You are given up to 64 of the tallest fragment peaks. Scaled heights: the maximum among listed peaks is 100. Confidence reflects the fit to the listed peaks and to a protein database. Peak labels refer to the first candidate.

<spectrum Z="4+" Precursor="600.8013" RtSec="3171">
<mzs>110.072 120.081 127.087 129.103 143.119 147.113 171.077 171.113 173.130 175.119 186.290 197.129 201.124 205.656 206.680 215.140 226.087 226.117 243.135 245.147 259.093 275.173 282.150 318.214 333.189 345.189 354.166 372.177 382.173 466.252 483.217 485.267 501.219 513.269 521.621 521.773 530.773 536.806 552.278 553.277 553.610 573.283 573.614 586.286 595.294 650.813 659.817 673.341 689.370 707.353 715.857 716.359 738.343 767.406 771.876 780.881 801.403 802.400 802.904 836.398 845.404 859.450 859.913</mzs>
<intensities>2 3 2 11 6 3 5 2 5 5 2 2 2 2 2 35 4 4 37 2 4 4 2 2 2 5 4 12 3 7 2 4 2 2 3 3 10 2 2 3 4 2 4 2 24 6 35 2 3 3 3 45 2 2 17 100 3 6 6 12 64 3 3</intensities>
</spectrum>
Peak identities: y1 = 175.119, y3 = 333.189, y4++ = 245.147, y6 = 689.370, y6++ = 345.189, y8++ = 466.252, y9++ = 530.773, y10++ = 595.294, y11++ = 659.817, y12++ = 716.359, y13++ = 780.881, y14++ = 845.404, b2 = 243.135, y9-H2O++ = 521.773, y10-H2O++ = 586.286, y11-H2O++ = 650.813, y12-H2O++ = 707.353, y13-H2O++ = 771.876, y14-H2O++ = 836.398, b3-NH3 = 354.166, a2 = 215.140, EE internal = 259.093, IEE internal = 372.177, EELE internal = 501.219
Proposed peptides:
1) ELQARIEELEEEIEAERASR (0.90)
Elemental formula: C99H166N30O39 | Calculated monoisotopic mass: 2399.1928 Da | Cleavages seen: 12 of 19

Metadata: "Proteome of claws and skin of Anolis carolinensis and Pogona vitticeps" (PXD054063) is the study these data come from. The study covers Anolis carolinensis and Pogona vitticeps. Sample details: material: back skin. Protease for the digest: trypsin. Precursors were fragmented using HCD; instrument: Orbitrap Exploris 480.